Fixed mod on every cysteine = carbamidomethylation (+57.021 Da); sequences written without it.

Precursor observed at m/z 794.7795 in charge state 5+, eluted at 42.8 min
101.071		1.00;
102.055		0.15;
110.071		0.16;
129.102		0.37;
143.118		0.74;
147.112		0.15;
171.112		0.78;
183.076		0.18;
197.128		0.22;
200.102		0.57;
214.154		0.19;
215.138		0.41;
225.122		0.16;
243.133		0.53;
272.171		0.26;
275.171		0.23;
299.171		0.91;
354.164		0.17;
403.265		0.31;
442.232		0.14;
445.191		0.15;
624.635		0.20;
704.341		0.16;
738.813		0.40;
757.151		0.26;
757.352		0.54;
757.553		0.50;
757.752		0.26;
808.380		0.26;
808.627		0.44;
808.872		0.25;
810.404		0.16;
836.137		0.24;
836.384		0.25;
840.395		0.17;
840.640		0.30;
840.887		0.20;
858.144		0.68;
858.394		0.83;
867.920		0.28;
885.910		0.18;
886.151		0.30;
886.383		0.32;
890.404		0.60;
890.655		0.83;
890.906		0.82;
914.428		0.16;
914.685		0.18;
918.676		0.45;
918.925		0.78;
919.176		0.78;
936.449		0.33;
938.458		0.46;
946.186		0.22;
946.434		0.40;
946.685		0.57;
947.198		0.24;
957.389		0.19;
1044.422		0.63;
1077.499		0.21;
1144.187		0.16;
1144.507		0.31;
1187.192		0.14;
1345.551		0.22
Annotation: 147.112 is y1 +K, 275.171 is y3 +GA, 403.265 is y4 +K, 810.404 is y15^2+, 867.920 is y16^2+ +D, 936.449 is y17^2+ +H, 624.635 is y17^3+, 938.458 is y25^3+, 1077.499 is y28^3+ +CQE, 171.112 is b2 +VA, 299.171 is b3 +Q, 129.102 is y1-18, 143.118 is a2, 101.071 is imm. Q, 102.055 is imm. E, 110.071 is imm. H
Call: VAQLEAQCQEPCKDTVQIHDITGKDCQDIAN(+0.98)KGAK, favoured; else VAQLEAQCQEPCKDTVQIHDITGKDCQ(+0.98)DIANKGAK, outside chance
Localization is not certain.

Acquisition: The sample is from Homo sapiens. Recorded for this sample: material: ejaculated spermatozoa. The peptides result from digestion with trypsin. The peptide ions were fragmented by HCD.